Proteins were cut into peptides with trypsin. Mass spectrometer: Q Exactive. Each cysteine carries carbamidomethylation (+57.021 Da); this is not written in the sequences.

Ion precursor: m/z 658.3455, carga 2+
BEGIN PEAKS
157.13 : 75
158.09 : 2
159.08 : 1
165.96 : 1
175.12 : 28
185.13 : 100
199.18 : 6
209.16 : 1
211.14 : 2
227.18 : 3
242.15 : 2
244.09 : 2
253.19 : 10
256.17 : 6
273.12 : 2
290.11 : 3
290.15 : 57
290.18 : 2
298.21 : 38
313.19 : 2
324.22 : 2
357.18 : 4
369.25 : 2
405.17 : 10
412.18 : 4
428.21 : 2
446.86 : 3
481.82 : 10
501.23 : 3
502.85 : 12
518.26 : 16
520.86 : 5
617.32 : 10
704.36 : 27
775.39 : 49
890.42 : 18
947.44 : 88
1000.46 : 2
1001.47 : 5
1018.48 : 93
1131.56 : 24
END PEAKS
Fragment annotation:
- a2, 157.13
- y1-NH3, 158.09
- internal AS, 159.08
- y1, 175.12
- b2, 185.13
- internal LL-CO, 199.18
- internal LL, 227.18
- internal LAG, 242.15
- internal AGD, 244.09
- y2-NH3, 273.12
- y2, 290.15
- b3, 298.21
- internal LAGD, 357.18
- b4, 369.25
- y3, 405.17
- y4-NH3, 501.23
- y4, 518.26
- y5, 617.32
- y6, 704.36
- y7, 775.39
- y8, 890.42
- y9, 947.44
- y10-H2O, 1000.46
- y10, 1018.48
- y11, 1131.56
ID: ALLAGDASVLDDR (confidence 99%)
Mods: none
Calculated monoisotopic mass: 1314.6779 Da
Error: -1.1 ppm
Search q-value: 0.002
Order taken from the database: A1-L2